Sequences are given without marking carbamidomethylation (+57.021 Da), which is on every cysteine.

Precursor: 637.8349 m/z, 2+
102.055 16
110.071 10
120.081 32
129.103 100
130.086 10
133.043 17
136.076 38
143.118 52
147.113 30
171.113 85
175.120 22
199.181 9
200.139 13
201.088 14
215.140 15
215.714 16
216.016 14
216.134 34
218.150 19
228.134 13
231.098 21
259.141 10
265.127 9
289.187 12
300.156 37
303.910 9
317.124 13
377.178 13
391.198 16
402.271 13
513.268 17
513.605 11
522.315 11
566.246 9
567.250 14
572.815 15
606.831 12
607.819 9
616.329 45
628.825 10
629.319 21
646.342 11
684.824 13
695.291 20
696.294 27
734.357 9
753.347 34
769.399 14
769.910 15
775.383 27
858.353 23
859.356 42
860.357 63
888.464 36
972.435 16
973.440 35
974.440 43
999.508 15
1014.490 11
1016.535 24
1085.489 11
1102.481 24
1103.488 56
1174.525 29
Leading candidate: (+43.01)-SKQLEEDIAAK
P(correct): 0.50
Other possibilities: SK(+43.01)QLEEDIAAK 0.40
From protein: Tropomyosin 1, alpha (Tpm1, F8WID5)
Measured neutral mass: 1273.655 Da
Ion assignments, taking the likeliest candidate: Imm-E (102.055); y1-H2O (129.103); y1-NH3 (130.086); y1 (147.113); y2-H2O (200.139); y2 (218.150); b2 (259.141); y3 (289.187); y4 (402.271); y10++ (572.815); precursor-H2O++ (628.825); b5 (629.319); y6 (646.342); y7 (775.383); y8 (888.464); y9-NH3 (999.508); y9 (1016.535)

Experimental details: Sampled organism(s): Mus musculus. Sample details: genotype: wild type; health: healthy. Digestion protease: trypsin. Instrument: Q Exactive HF-X (fragmentation by HCD).